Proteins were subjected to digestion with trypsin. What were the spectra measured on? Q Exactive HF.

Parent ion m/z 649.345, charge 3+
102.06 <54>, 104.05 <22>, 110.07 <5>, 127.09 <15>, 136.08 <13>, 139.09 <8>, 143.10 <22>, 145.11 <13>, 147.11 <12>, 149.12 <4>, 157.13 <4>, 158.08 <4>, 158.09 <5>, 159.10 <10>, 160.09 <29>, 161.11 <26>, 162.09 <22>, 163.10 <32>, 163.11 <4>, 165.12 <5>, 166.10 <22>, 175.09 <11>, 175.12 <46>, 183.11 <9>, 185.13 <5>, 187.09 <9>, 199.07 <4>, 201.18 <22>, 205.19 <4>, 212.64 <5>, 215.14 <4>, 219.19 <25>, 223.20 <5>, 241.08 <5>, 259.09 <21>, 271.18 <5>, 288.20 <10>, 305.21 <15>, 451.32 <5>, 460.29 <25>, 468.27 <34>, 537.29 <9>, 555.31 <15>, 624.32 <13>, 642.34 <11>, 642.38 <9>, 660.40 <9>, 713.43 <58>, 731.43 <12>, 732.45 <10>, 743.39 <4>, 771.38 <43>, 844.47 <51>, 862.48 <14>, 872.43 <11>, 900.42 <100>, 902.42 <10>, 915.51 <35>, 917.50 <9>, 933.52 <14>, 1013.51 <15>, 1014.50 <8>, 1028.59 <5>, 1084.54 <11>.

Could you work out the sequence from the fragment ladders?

A precursor at m/z 649.345 with charge 3+ means a neutral mass of 1945.013 Da.

y ions in order from the C-terminus, measured from water plus a proton (19.018):
y1 175.12: +156.10 = R
y2 288.20: +113.08 = L/I
y4 460.29: +172.09 = a mass that would fit A + T
y6 660.40: +200.11 = a mass that would fit L/I + S, or T + V
y7 731.43: +71.03 = A
y8 862.48: +131.05 = M
y9 933.52: +71.04 = A
Delta mass, final y ion to intact peptide (MH+): 1012.50 = residues not identified by this step

Start at 1.007 (a proton) and follow the b series from the N-terminus:
b1 468.27: +467.26 = Y with the terminal +304.21
b2 555.31: +87.04 = S
b3 642.34: +87.03 = S
b4 771.38: +129.04 = E
b5 900.42: +129.04 = E
b6 1013.51: +113.09 = L/I
b7 1084.54: +71.03 = A

Together the steps give (+304.21)-YSSEELAMA<200.11><172.09>LR, with each open stretch written as its mass. Any L could be I.

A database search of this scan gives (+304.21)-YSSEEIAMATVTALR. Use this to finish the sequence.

TV accounts for the 200.11 gap (calc. 200.116).
TA accounts for the 172.09 gap (calc. 172.085).
Calculated mass 1945.013 Da; observed 1945.013 Da.

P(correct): 99%
Ion assignments: [(102.06, "E immonium"), (104.05, "M immonium"), (136.08, "Y immonium"), (157.13, "int IA-CO"), (158.09, "y1-NH3"), (175.12, "y1"), (185.13, "int IA"), (241.08, "int EE-H2O"), (259.09, "int EE"), (271.18, "y2-NH3"), (288.20, "y2"), (305.21, "cleaved tag"), (460.29, "y4"), (468.27, "b1"), (537.29, "b2-H2O"), (555.31, "b2"), (624.32, "b3-H2O"), (642.34, "b3"), (642.38, "y6-H2O"), (660.40, "y6"), (713.43, "y7-H2O"), (731.43, "y7"), (743.39, "a4"), (771.38, "b4"), (844.47, "y8-H2O"), (862.48, "y8"), (872.43, "a5"), (900.42, "b5"), (915.51, "y9-H2O"), (933.52, "y9"), (1013.51, "b6"), (1028.59, "y10-H2O"), (1084.54, "b7")]